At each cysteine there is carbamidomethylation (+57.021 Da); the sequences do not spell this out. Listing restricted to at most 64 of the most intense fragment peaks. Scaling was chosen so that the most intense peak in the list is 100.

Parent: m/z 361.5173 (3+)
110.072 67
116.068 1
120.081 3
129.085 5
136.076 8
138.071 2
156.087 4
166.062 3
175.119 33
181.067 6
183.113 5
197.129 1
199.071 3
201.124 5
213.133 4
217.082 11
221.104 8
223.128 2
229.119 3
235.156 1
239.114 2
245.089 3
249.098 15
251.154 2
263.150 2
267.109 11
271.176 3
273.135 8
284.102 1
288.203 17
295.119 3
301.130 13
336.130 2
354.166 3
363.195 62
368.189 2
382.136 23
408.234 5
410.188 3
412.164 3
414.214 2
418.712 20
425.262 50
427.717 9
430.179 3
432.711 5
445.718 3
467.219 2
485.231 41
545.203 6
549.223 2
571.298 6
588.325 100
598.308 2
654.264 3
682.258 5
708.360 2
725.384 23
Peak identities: 175.119 -> y1 +R | 288.203 -> y2 +I | 425.262 -> y3 +H | 213.133 -> y3(2+) | 588.325 -> y4 +Y | 725.384 -> y5 +H | 363.195 -> y5(2+) | 427.717 -> y6(2+) +E | 485.231 -> y7(2+) +D | 229.119 -> b2 +LD | 271.176 -> y2-17 | 408.234 -> y3-17 | 571.298 -> y4-17 | 708.360 -> y5-17 | 418.712 -> y6-18(2+) | 201.124 -> a2 | 239.114 -> int(EH-28) | 249.098 -> int(EH-18) | 267.109 -> int(EH) | 273.135 -> int(HY-28) | 301.130 -> int(HY) | 382.136 -> int(DEH) | 414.214 -> int(YHI) | 545.203 -> int(DEHY) | 110.072 -> immonium H | 136.076 -> immonium Y
Potential peptides:
* LDEHYHIR, very high, 99%
Elemental formula: C48H71N15O14
Theoretical neutral mass: 1081.5305 Da
Bonds covered: 7 of 7
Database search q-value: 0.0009
Protein match: Apolipoprotein B-100 (APOB, P04114)
Position in protein: 2212-2219
Precursor neutral mass: 1081.530 Da

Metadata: The origin of the sample is Homo sapiens. Recorded for this sample: material: amniotic fluid. Protease used: trypsin. Instrument | Orbitrap Exploris 480.